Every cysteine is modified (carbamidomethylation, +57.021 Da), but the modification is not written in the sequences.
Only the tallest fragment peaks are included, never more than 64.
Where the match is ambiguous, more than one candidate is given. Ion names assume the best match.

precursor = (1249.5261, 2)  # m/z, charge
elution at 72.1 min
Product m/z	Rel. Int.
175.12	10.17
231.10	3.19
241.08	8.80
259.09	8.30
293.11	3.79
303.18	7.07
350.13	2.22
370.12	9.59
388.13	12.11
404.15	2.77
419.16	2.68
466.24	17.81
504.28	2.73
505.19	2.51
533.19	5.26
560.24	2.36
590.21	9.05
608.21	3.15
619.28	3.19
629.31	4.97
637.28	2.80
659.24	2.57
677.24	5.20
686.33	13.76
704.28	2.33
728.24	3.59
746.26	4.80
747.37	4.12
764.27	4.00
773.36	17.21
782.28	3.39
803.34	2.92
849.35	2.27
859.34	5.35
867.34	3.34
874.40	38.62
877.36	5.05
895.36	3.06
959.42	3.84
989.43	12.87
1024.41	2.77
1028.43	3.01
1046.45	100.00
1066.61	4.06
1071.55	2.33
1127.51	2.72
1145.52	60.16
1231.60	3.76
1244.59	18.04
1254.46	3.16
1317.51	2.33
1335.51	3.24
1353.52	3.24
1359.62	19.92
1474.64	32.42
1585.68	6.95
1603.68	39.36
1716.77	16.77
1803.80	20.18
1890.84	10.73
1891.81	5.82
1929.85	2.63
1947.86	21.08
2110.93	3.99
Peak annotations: y(1) at 175.12, y(2) at 303.18, y(3) at 466.24, y(4) at 629.31, y(5) at 686.33, y(6) at 773.36, y(7) at 874.40, y(8) at 989.43, y(9) at 1046.45, y(10) at 1145.52, y(11) at 1244.59, y(12) at 1359.62, y(13) at 1474.64, y(14) at 1603.68, y(15) at 1716.77, y(16) at 1803.80, y(17) at 1890.84, y(18) at 1947.86, y(19) at 2110.93, b(2) at 259.09, b(3) at 388.13, b(7) at 782.28, b(8) at 895.36, b(9) at 1024.41, b(11) at 1254.46, b(12) at 1353.52, y(9)-H2O at 1028.43, y(10)-H2O at 1127.51, y(14)-H2O at 1585.68, y(18)-H2O at 1929.85, b(2)-H2O at 241.08, b(3)-H2O at 370.12, b(4)-H2O at 533.19, b(5)-H2O at 590.21, b(6)-H2O at 677.24, b(7)-H2O at 764.27, b(8)-H2O at 877.36, b(12)-H2O at 1335.51, a(2) at 231.10, int EY at 293.11, int EYG at 350.13
Best candidate: EEEYGSSLEDDVVGDTSGYYQR
How sure: confident, 99%
Calculated monoisotopic mass: 2497.0405 Da; Precursor error: -1.1 ppm; Intensity explained: 88%; Bond coverage: 20 of 21; Protein match: Annexin A5 (ANXA5, P08758); Position in protein: 130-151; Protein's organism: Homo sapiens; Measured neutral mass: 2497.038 Da

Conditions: The sample analysed here came from Homo sapiens. Peptide fragmentation: HCD.